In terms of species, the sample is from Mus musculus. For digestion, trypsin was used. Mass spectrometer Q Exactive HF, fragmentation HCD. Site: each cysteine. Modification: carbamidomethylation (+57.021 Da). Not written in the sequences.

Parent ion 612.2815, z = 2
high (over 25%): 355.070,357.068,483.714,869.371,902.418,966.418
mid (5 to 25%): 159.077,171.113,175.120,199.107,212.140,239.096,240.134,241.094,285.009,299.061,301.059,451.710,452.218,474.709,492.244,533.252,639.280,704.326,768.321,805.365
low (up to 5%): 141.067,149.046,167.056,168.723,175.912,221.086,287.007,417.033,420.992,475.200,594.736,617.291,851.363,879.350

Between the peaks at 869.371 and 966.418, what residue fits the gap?
The gap equals 97.047 and corresponds to proline (P), which has a residue mass of 97.053.

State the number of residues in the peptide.
Residue count: 11.

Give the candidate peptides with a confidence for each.
GTVPTEM(+15.99)STER, probability 99%

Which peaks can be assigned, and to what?
y1: 175.12
y4: 492.24
y5: 639.28
y6: 768.32
y7: 869.37
y8: 966.42
y8²⁺: 483.71
y9²⁺: 533.25
b2: 159.08
y6-CH4SO: 704.33
y7-H2O: 851.36
y8-H2O²⁺: 474.71
y8-NH3²⁺: 475.20
b2-H2O: 141.07
b3-H2O: 240.13
PT-CO internal: 171.11
PT internal: 199.11

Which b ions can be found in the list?
b2.